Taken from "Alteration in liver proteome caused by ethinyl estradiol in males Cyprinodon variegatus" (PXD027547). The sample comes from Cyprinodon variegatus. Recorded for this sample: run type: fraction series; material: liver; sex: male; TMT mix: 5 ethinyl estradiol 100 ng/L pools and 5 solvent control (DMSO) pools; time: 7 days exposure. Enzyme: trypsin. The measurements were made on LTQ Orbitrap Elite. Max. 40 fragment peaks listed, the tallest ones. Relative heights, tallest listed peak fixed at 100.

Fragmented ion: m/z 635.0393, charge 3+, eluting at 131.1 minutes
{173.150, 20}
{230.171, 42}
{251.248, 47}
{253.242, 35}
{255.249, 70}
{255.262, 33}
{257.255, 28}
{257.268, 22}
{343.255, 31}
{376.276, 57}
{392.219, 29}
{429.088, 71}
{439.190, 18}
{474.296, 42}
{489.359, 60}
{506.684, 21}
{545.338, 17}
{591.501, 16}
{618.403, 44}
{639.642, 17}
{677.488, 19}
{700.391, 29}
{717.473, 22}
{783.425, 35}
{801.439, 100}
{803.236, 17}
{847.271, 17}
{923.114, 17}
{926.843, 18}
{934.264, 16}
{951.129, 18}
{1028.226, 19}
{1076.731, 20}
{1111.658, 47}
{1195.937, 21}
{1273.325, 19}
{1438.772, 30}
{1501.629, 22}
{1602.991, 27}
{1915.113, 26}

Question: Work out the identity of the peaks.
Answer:
cleaved tag: 230.171
b1: 343.255
y1: 376.276
b2: 474.296
y2: 489.359
y3: 618.403
b4: 700.391
y4: 717.473
b5-H2O: 783.425
b5: 801.439

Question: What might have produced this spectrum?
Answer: (+229.16)-LMPETVAAGSVEIK(+229.16) 0.99

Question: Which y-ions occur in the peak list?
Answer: y1, y2, y3 and y4.

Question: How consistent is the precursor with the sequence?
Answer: Error +3.1 ppm vs. calculated m/z 635.0373.

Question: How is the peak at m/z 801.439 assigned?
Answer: The peak at m/z 801.439 is the ion b5, which here means the first 5 residues (LMPET), charge 1+.

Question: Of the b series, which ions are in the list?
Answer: b1, b2, b4 and b5.